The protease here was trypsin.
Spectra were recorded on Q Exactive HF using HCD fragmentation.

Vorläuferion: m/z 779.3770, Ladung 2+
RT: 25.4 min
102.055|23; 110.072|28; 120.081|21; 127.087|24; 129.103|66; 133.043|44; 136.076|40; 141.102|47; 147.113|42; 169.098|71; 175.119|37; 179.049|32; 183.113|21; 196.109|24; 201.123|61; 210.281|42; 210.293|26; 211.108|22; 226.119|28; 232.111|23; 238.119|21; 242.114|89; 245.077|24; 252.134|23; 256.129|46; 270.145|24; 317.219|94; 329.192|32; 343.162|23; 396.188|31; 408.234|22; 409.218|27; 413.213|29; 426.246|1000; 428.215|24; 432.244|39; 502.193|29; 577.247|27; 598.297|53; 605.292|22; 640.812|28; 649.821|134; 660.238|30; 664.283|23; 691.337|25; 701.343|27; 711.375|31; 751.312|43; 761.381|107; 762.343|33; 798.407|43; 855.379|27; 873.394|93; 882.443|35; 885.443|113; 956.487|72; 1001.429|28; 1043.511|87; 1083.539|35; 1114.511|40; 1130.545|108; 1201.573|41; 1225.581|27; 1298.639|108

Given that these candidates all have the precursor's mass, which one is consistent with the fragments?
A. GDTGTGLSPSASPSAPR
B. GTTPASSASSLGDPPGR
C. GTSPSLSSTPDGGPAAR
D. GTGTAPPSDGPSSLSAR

Best fit: B

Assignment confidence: high
Peak identities: {"int. PA-28": 141.10, "int. PA": 169.10, "y1": 175.12, "int. SL-18": 183.11, "int. SL": 201.12, "int. PAS-18": 238.12, "b3-18": 242.11, "int. PPG": 252.13, "int. PAS": 256.13, "int. TPA": 270.15, "y3": 329.19, "int. PASS": 343.16, "y4-18": 408.23, "y4-17": 409.22, "y4": 426.25, "b5": 428.22, "y6": 598.30, "y14-18^2": 640.81, "y14^2": 649.82, "y15-18^2": 691.34, "y7": 711.38, "y8": 798.41, "y9": 885.44, "y10": 956.49, "y11": 1043.51, "b13-18": 1114.51, "y12": 1130.55, "y13": 1201.57, "y14": 1298.64}